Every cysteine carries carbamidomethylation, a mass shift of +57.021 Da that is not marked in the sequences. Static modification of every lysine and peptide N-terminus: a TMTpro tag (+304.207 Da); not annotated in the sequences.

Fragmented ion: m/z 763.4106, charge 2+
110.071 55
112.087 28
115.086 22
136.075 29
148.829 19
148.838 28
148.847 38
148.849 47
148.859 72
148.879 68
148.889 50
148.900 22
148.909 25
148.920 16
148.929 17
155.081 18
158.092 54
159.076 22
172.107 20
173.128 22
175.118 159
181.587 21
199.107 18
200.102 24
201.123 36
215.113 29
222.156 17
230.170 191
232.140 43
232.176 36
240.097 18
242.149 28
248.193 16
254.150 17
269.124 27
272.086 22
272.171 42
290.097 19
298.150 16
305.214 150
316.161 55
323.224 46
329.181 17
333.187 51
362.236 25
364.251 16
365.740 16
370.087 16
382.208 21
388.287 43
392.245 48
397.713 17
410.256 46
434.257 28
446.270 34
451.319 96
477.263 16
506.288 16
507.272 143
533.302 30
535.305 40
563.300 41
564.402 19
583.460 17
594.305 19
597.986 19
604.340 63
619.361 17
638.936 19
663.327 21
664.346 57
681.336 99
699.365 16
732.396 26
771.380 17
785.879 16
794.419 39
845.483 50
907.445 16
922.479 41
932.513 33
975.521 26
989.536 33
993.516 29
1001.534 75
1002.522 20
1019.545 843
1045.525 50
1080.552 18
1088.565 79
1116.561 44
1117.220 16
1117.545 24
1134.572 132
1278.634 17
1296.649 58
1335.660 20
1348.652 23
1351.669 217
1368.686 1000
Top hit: SN(+0.98)SSLQASLTGR (prob. 0.99)
PTMs: deamidation on N2
Error: -0.1 ppm
Explained intensity: 43%
Backbone bonds with an ion: 11 of 11
Protein match: Transmembrane protein 214 (Tmem214, Q8BM55)
Order not shown by the fragments: none
Annotation:
ion	m/z
y(10)	1019.545
y(1)	175.118
whole tag	305.214
b(2)	507.272
y(11)	1134.572
b(4)	681.336
y(10)-H2O	1001.534
y(6)	604.340
y(3)-NH3	316.161
y(1)-NH3	158.092
y(3)	333.187
y(8)	845.483
b(1)	392.245
y(11)-H2O	1116.561
y(2)	232.140
b(6)	922.479
b(5)	794.419
y(4)	446.270
y(9)	932.513
y(5)	533.302
y(2)-NH3	215.113
b(7)	993.516
imm. R-NH3	112.087
y(7)	732.396
y(11)-NH3	1117.545
internal N(+0.98)SS-H2O	272.086
b(4)-H2O	663.327
y(10)-NH3	1002.522
internal N(+0.98)SS	290.097
b(3)	594.305
b(8)	1080.552
internal SLQ	329.181
a(1)	364.251

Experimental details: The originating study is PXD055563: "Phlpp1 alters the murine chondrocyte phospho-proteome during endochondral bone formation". Species of origin: Mus musculus. Sample details: material: chondrocytes; extract: total protein (unenriched); fraction: 10. Digest: trypsin. The mass spectrometer used for acquisition was Orbitrap Fusion Lumos.